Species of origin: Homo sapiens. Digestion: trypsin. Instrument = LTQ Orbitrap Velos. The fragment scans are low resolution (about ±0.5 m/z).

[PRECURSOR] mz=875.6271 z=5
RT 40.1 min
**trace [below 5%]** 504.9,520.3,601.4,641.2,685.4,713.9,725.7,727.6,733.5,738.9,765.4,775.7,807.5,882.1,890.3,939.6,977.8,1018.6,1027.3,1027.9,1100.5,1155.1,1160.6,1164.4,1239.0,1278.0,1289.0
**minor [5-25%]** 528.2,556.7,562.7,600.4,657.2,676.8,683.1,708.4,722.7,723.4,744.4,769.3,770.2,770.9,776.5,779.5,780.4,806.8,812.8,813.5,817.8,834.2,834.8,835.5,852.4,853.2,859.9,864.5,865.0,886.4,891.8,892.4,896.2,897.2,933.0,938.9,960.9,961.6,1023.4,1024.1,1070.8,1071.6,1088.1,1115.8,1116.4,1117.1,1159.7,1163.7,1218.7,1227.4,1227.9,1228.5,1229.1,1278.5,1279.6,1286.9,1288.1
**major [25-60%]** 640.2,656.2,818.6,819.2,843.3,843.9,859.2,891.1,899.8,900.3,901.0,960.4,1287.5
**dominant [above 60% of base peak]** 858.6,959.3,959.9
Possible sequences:
1. REAEEWLAVQTEELNQQQLSSAEQLQGCQM[+15.9949]EILELKR | 0.60
Neutral mass: 4373.099 Da
Matched peaks:
- 640.2: y(10)²⁺
- 843.3: b(14)²⁺
- 853.2: y(14)²⁺
- 899.8: b(15)²⁺
- 1278.5: y(10)
- 1279.6: y(10) M+1